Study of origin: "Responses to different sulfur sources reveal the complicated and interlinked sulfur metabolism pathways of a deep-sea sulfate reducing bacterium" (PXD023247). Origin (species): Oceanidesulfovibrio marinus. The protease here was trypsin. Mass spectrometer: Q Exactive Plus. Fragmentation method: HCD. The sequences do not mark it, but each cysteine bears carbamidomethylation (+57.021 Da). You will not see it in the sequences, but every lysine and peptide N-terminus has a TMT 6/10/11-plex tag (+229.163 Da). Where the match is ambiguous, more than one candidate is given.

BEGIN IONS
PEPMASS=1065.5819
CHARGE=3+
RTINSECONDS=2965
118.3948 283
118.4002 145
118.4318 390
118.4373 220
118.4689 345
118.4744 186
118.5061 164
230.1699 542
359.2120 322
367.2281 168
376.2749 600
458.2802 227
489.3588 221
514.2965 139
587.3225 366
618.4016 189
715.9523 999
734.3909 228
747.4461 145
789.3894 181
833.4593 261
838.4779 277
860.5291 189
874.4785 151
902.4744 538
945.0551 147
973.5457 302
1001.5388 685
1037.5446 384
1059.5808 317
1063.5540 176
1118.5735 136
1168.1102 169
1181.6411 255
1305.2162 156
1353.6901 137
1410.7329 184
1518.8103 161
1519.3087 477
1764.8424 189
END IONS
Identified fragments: y1 (376.2749) | y2 (489.3588) | y3 (618.4016) | y4 (747.4461) | y5 (860.5291) | y8^2 (715.9523) | y12^2 (945.0551) | y17^2 (1181.6411) | b1 (359.2120) | b2 (458.2802) | b3 (587.3225) | b4 (734.3909) | b5 (833.4593) | b7 (1063.5540) | b14 (1764.8424) | b16^2 (1118.5735) | b17^2 (1168.1102) | b20^2 (1353.6901) | p-H2O^3 (1059.5808) | tag ion (230.1699)
Best match: EVEFVTEGGETELDKNVIEEIK (very high)
Modified residues: only the fixed ones | Formula: C133[13C]12H235N28[15N]3O48 | Bond coverage: 14 of 21 | Taxon: Oceanidesulfovibrio marinus | Measured neutral mass: 3193.724 Da | Order not fixed by the main ion series: T6-E7, G8-E10, T11-D14, K15-N16